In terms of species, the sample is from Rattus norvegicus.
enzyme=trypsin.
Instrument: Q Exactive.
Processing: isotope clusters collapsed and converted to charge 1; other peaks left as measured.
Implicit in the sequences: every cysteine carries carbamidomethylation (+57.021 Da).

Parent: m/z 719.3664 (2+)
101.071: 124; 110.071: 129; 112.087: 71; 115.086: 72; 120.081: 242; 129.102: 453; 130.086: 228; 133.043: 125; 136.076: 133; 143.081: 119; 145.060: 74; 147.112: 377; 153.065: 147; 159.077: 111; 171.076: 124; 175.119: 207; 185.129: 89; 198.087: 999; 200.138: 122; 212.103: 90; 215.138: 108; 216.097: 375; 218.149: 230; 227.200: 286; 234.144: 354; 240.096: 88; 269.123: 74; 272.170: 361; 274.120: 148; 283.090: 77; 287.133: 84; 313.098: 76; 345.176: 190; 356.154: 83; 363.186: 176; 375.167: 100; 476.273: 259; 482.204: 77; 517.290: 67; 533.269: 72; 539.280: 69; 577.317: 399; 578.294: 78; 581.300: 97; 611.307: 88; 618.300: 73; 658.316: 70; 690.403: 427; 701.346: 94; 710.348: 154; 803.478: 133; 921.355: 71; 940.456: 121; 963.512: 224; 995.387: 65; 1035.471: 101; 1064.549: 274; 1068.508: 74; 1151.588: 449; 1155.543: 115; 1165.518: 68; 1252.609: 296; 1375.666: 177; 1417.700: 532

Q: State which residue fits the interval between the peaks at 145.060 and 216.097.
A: The spacing of 71.037 matches alanine (A), whose residue mass is 71.037.

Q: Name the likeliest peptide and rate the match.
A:
#1 GSAASTCILTIESK (confidence 0.99)

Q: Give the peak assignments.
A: {"y1 +K": 147.112, "y2 +S": 234.144, "y3 +E": 363.186, "y4 +I": 476.273, "y5 +T": 577.317, "y6 +L": 690.403, "y7 +I": 803.478, "y8 +C": 963.512, "y9 +T": 1064.549, "y10 +S": 1151.588, "b2 +GS": 145.060, "b3 +A": 216.097, "b4 +A": 287.133, "y1-H2O": 129.102, "y1-NH3": 130.086, "y3-H2O": 345.176, "b3-H2O": 198.087, "b4-H2O": 269.123, "b5-H2O": 356.154, "parent-H2O 2+": 710.348, "internal AA-CO": 115.086, "internal AA": 143.081, "internal SA": 159.077, "internal LT": 215.138, "internal CI": 274.120, "internal TCI": 375.167, "immonium C(cam)": 133.043}